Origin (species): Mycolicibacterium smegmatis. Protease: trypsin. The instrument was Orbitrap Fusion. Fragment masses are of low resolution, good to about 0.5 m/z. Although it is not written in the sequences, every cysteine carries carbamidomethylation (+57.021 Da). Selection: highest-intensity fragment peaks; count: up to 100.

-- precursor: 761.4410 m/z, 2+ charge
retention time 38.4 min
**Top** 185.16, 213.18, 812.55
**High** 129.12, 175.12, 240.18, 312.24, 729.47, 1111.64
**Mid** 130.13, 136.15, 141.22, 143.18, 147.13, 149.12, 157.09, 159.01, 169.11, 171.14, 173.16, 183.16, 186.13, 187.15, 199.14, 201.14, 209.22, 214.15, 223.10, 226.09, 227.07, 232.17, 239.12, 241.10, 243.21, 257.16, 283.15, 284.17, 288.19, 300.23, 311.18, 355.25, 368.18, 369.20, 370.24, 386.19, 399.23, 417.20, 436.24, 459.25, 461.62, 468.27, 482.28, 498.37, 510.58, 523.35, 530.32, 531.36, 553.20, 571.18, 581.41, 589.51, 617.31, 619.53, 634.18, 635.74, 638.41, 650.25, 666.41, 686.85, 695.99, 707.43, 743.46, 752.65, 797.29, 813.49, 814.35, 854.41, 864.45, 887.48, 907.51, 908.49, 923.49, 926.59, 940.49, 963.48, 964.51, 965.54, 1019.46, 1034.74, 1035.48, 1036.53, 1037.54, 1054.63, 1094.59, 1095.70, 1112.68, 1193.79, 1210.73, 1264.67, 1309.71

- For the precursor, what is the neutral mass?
  The m/z less the proton mass (1.00728), all multiplied by 2, is 1520.867 Da.

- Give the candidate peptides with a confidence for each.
  VIVVGNQPGQAQAIK 0.99

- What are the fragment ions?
  129.12: y1-18, 147.13: y1, 185.16: a2, 213.18: b2, 243.21: y2-17, 284.17: a3, 312.24: b3, 459.25: y4, 468.27: b5, 530.32: y5, 752.65: precursor-18^2, 812.55: y8, 813.49: y8 isotope, 864.45: b9, 923.49: y9-17, 940.49: y9, 1054.63: y10, 1094.59: y11-17, 1111.64: y11, 1112.68: y11 isotope, 1193.79: y12-17, 1210.73: y12, 1309.71: y13